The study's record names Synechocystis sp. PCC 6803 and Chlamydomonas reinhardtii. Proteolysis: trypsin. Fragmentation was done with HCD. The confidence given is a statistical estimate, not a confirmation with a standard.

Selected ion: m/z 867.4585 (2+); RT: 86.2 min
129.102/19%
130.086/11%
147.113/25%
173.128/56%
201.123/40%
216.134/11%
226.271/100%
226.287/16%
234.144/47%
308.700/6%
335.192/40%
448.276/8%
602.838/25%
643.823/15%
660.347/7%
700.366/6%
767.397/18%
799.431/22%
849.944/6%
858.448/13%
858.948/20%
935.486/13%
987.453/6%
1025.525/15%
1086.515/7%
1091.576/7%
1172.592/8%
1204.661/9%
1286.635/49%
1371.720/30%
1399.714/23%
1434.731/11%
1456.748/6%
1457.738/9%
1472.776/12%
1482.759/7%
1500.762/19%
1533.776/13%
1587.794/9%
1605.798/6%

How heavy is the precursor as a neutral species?
(m/z − 1.00728) × 2 = 1732.902 Da.

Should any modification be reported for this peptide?
No.

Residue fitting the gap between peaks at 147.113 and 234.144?
The match is serine (S): gap 87.031, residue mass 87.032.

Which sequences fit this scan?
1) SIVDDLRPEFNITSK (confidence 99%)

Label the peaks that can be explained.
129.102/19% [y1-H2O]
130.086/11% [y1-NH3]
147.113/25% [y1]
173.128/56% [a2]
201.123/40% [b2]
216.134/11% [y2-H2O]
226.271/100% [unassigned]
226.287/16% [unassigned]
234.144/47% [y2]
308.700/6% [unassigned]
335.192/40% [y3]
448.276/8% [y4]
602.838/25% [y10++]
643.823/15% [b11++]
660.347/7% [y11++]
700.366/6% [b12++]
767.397/18% [y13++]
799.431/22% [b7]
849.944/6% [unassigned]
858.448/13% [precursor-H2O++]
858.948/20% [precursor-NH3++]
935.486/13% [y8]
987.453/6% [unassigned]
1025.525/15% [b9]
1086.515/7% [unassigned]
1091.576/7% [y9]
1172.592/8% [b10]
1204.661/9% [y10]
1286.635/49% [b11]
1371.720/30% [a12]
1399.714/23% [b12]
1434.731/11% [y12]
1456.748/6% [unassigned]
1457.738/9% [unassigned]
1472.776/12% [a13]
1482.759/7% [b13-H2O]
1500.762/19% [b13]
1533.776/13% [y13]
1587.794/9% [b14]
1605.798/6% [unassigned]

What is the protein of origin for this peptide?
Small ribosomal subunit protein RACK1 (GBLP, P25387, Chlamydomonas reinhardtii), residues 267 to 281.

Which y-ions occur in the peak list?
y1, y2, y3, y4, y8, y9, y10, y11, y12 and y13.

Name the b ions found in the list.
b2, b7, b9, b10, b11, b12, b13 and b14.